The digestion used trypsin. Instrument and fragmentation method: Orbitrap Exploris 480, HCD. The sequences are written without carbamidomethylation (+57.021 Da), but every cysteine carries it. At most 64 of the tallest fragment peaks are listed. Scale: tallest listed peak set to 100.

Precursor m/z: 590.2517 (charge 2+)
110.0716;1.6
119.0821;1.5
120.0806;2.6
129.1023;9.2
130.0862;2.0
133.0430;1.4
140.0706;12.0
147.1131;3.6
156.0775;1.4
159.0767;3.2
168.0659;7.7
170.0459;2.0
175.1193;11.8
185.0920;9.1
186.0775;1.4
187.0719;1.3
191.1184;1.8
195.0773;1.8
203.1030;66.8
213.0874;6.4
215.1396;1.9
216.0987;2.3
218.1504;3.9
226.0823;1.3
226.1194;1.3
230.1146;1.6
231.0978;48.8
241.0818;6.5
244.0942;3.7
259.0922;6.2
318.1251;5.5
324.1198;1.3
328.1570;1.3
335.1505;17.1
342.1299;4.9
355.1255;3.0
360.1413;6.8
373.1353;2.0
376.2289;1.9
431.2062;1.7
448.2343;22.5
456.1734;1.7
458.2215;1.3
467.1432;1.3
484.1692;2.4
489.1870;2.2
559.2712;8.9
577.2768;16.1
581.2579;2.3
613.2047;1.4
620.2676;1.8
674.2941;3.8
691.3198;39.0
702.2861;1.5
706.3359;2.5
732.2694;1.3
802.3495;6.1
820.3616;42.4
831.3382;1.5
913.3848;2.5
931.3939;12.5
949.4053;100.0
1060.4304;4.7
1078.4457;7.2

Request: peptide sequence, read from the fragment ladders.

The precursor at m/z 590.2517, charge 2+, has a neutral mass of 1178.489 Da.

The y ions, taken from the C-terminus, build up from water plus a proton (19.018):
y1 175.1193: +156.1015 = R
y2 335.1505: +160.0312 = C(+57.02)
y3 448.2343: +113.0838 = L/I
y4 577.2768: +129.0425 = E
y5 691.3198: +114.0430 = N
y6 820.3616: +129.0418 = E
y7 949.4053: +129.0437 = E
y8 1078.4457: +129.0404 = E
Spacing between the final y ion and MH+: 101.05 = T

b series, N-terminal end first, starting from the mass of a proton (1.007):
b2 231.0978: +230.0905 = a gap (could be E + T, or M + V, in either order)
b3 360.1413: +129.0435 = E
b4 489.1870: +129.0457 = E
b6 732.2694: +243.0824 = a gap (could be D + Q, or E + N, or G + W, in either order)
Step from the last b ion to MH+ less water: 429.22 = a gap that this step does not resolve

We match the spectrum to TEEENELCR, calculated mass 1178.487 Da. Note that the steps do not separate L from I.

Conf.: 99%
Annotation: y1+ = 175.1193; y2+ = 335.1505; y3+ = 448.2343; y4+ = 577.2768; y5+ = 691.3198; y6+ = 820.3616; y7+ = 949.4053; y8+ = 1078.4457; b2+ = 231.0978; b3+ = 360.1413; b4+ = 489.1870; b6+ = 732.2694; y2-NH3+ = 318.1251; y3-NH3+ = 431.2062; y4-H2O+ = 559.2712; y5-NH3+ = 674.2941; y6-H2O+ = 802.3495; y7-H2O+ = 931.3939; y8-H2O+ = 1060.4304; b2-H2O+ = 213.0874; b3-H2O+ = 342.1299; a2+ = 203.1030; internal EN-CO = 216.0987; internal EN-H2O = 226.0823; internal EE-H2O = 241.0818; internal EN = 244.0942; internal EE = 259.0922; internal EEN-H2O = 355.1255; internal EEN = 373.1353; immonium C(cam) = 133.0430